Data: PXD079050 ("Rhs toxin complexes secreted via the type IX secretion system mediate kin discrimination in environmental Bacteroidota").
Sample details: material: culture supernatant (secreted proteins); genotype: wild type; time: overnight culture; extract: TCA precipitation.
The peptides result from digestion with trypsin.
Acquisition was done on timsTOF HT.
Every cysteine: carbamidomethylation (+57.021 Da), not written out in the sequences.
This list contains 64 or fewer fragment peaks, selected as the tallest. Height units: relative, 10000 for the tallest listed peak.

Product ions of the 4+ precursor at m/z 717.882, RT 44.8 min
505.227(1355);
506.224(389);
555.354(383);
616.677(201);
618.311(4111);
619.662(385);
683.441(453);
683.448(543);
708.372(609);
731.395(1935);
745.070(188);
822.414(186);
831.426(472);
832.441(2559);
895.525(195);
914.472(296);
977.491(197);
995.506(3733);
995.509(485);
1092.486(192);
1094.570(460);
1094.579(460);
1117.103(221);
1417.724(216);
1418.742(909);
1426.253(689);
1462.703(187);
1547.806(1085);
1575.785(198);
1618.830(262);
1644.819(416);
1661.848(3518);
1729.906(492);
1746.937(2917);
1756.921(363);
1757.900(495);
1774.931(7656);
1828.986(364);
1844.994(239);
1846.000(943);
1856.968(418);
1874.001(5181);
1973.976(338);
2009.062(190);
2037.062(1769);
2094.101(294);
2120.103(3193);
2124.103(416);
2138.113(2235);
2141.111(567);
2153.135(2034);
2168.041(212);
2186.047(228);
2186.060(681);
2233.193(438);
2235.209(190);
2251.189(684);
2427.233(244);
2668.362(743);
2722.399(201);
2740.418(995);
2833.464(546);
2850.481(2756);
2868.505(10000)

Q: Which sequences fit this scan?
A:
1) KAIELKPDMANAHQNLVYTIIGDDAK (near certain, 99%)

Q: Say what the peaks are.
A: p+ (2868.505) | b16+ (1774.931) | b17+ (1874.001) | y6+ (618.311) | y9+ (995.506) | b15+ (1661.848) | b19-H2O+ (2120.103) | a16+ (1746.937) | y8+ (832.441) | b19+ (2138.113) | y7+ (731.395) | b18+ (2037.062) | y5+ (505.227) | b14+ (1547.806) | y25+ (2740.418) | a17+ (1846.000) | b20+ (2251.189) | y20+ (2186.060) | b6+ (683.448) | b16-NH3+ (1757.900) | b15++ (831.426) | y10+ (1094.570) | b20-H2O+ (2233.193) | b17-NH3+ (1856.968) | b15-NH3+ (1644.819) | b5+ (555.354) | b16-H2O+ (1756.921) | y18+ (1973.976) | y22+ (2427.233) | b20-H2O++ (1117.103) | y20-H2O+ (2168.041) | b25+ (2722.399) | y9-H2O+ (977.491) | b8+ (895.525) | a18+ (2009.062) | b15-H2O++ (822.414)

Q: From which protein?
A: Uncharacterized protein (D1632_11715, A0A3M7L8K2), residues 238 to 263 (not unique: other genes encoding it, 1).